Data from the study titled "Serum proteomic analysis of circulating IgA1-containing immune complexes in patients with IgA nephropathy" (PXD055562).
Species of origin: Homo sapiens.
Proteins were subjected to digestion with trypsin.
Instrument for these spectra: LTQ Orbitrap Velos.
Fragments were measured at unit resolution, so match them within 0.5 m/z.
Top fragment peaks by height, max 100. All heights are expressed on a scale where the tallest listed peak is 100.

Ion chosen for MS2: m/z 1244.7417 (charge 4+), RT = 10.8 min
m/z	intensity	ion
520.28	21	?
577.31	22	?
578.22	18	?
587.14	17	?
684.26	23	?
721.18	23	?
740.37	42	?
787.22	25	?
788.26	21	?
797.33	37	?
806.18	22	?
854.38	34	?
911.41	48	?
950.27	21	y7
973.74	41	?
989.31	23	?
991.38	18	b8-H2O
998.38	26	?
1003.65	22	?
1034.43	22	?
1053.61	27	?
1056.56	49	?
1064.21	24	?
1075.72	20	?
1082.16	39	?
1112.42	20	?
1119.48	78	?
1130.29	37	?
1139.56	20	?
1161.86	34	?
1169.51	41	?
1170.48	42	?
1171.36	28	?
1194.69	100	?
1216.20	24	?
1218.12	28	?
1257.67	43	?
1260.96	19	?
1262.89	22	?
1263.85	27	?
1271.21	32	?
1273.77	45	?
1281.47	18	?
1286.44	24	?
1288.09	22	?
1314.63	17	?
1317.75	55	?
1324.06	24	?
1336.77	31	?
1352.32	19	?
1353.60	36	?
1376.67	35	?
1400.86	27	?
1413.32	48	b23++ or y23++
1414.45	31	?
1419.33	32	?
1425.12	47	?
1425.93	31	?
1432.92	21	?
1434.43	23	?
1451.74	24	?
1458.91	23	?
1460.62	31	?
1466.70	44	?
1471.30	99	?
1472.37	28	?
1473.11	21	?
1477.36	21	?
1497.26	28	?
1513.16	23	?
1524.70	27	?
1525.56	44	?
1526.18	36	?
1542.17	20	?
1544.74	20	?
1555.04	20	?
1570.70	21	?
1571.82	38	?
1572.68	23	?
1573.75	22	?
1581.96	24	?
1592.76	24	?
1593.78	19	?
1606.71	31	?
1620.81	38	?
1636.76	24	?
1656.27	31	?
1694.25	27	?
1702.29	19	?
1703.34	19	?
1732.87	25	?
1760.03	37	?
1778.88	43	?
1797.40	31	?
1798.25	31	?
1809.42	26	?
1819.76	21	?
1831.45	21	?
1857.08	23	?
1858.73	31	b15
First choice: SYGMYEDYENEQYGEYEGDEEEDMGKEDYDDFTKELNQYR
Assignment confidence: 0.90
Molecular formula: C213H291N49O86S2 | Theoretical neutral mass: 4974.9345 Da | Matched intensity: 4% | Bond coverage: 2 of 39 | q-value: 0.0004 | Species: Homo sapiens | Observed mass: 4974.938 Da